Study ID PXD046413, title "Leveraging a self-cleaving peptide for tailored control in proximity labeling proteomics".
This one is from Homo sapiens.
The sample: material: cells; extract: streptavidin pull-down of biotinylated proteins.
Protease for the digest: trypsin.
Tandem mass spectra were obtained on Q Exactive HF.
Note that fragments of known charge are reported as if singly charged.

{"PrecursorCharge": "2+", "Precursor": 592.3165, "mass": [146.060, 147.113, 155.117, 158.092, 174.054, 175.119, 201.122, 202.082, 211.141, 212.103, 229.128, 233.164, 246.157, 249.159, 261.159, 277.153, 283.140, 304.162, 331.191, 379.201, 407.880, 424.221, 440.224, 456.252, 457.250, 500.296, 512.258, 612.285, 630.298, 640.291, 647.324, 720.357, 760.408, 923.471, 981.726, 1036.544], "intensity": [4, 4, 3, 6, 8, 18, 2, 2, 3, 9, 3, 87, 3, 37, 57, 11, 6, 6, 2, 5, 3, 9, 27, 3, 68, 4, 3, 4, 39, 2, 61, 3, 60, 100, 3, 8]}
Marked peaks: y_1 175.12 | y_2 246.16 | y_4 457.25 | y_4^2 229.13 | y_5 647.32 | y_6 760.41 | y_7 923.47 | b_2 261.16 | b_3 424.22 | y_1-17 158.09 | y_4-17 440.22 | y_5-17 630.30 | a_2 233.16 | int PN 212.10 | int LY-28 249.16 | int LY 277.15 | int PNA 283.14
Suggested sequence: FLYIW[Trp->Kynurenin]PNAR, probability 90%
PTMs: oxidation to kynurenine on W5; Molecular formula: C58H82N14O13; Calculated monoisotopic mass: 1182.6186 Da; Precursor mass error: -0.1 ppm; Matched intensity: 89%; Backbone bonds with an ion: 6 of 8; Protein: Methylcrotonoyl-CoA carboxylase beta chain, mitochondrial (MCCC2, Q9HCC0); Species: Homo sapiens; Order not fixed by the main ion series: F1-L2, P6-N7